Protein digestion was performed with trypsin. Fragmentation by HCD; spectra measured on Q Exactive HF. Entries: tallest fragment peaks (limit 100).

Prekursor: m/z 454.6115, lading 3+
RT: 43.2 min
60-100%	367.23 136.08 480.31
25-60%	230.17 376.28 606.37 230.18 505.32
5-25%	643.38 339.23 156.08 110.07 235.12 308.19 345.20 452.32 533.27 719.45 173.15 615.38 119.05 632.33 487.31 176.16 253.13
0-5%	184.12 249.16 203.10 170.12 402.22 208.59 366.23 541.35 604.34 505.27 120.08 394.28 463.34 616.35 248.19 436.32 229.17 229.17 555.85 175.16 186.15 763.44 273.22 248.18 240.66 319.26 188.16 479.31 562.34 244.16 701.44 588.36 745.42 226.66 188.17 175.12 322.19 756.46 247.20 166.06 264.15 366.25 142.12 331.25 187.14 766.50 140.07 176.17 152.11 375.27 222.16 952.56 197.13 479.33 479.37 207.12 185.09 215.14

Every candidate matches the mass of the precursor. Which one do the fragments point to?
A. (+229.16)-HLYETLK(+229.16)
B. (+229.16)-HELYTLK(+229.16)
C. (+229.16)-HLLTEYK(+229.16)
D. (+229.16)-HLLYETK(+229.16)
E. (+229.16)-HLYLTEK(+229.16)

Answer: E

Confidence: 99%
Fragment ions: 110.07 (immonium H) | 136.08 (immonium Y) | 184.12 (b1++) | 187.14 (int. LT-CO) | 197.13 (int. LT-H2O) | 215.14 (int. LT) | 230.17 (tag ion) | 240.66 (b2++) | 244.16 (y2-H2O++) | 322.19 (b3++) | 339.23 (a1) | 367.23 (b1) | 376.28 (y1) | 452.32 (a2) | 480.31 (b2) | 487.31 (y2-H2O) | 505.32 (y2) | 588.36 (y3-H2O) | 606.37 (y3) | 615.38 (a3) | 643.38 (b3) | 701.44 (y4-H2O) | 719.45 (y4) | 756.46 (b4)